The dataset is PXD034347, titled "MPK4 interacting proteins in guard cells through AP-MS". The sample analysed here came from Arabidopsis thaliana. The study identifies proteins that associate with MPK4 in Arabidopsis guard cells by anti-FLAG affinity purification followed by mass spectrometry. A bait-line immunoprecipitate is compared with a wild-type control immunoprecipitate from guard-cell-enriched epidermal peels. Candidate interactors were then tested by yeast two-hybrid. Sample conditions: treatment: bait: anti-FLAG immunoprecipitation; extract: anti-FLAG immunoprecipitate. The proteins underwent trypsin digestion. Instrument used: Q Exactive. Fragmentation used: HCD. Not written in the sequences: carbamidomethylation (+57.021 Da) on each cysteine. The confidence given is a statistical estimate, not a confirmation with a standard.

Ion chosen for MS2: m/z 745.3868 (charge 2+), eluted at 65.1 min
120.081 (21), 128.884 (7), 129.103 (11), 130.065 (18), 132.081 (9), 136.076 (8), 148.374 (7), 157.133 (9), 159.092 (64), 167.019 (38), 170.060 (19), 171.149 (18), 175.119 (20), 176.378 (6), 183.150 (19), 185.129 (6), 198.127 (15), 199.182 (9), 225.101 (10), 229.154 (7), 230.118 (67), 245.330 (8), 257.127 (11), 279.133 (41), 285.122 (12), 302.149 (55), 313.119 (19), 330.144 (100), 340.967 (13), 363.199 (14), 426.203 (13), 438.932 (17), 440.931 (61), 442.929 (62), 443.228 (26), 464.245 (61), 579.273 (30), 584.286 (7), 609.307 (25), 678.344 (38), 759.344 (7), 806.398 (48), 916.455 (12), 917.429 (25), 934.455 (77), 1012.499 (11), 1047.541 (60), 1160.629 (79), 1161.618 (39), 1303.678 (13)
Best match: WE(me)LLQQVDTSTR, probability 90%
Monoisotopic mass: 1488.7573 Da
Error: +1.2 ppm
Matched intensity: 53%
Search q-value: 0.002
Protein: Keratin, type II cytoskeletal 1 (KRT1, P04264)
Protein's organism: Homo sapiens
Observed mass: 1488.759 Da
Order taken from the database: S10-T11
Peaks accounted for:
y(1)	175.119
y(3)	363.199
y(4)	464.245
y(5)	579.273
y(6)	678.344
y(7)	806.398
y(8)	934.455
y(9)	1047.541
y(10)	1160.629
y(11)	1303.678
b(2)	330.144
b(3)	443.228
y(8)-H2O	916.455
y(8)-NH3	917.429
a(2)	302.149
immonium W	159.092